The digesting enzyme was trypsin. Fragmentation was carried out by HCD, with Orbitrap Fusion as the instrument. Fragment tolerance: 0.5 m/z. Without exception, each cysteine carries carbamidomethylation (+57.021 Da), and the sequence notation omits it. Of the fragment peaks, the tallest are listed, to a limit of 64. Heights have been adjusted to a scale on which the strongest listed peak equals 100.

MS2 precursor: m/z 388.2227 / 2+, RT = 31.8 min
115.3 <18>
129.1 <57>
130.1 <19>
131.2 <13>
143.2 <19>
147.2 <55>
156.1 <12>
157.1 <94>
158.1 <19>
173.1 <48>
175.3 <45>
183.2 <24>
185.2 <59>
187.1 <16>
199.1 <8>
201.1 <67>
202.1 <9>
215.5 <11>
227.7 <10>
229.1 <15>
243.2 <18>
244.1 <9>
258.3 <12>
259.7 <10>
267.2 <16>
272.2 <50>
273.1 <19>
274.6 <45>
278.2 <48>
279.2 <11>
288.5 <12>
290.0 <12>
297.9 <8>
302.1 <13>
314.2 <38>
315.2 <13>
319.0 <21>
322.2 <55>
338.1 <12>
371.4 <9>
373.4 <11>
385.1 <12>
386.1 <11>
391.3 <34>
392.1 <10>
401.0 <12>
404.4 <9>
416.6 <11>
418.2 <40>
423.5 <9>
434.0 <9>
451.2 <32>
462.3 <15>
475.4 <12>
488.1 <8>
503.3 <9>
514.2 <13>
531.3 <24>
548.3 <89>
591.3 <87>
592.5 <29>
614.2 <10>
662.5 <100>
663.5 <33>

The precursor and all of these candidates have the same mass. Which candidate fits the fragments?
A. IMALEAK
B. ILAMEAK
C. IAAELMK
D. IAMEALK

IAAELMK (C). How many b and y ions match? 3 for A, 3 for B, 7 for C and 4 for D.

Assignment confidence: 0.95
Peaks accounted for: 129.1 [y1-H2O], 147.2 [y1], 157.1 [a2], 185.2 [b2], 278.2 [y2], 391.3 [y3], 392.1 [y3 M+1], 503.3 [y4-NH3], 591.3 [y5], 592.5 [y5 M+1], 662.5 [y6], 663.5 [y6 M+1]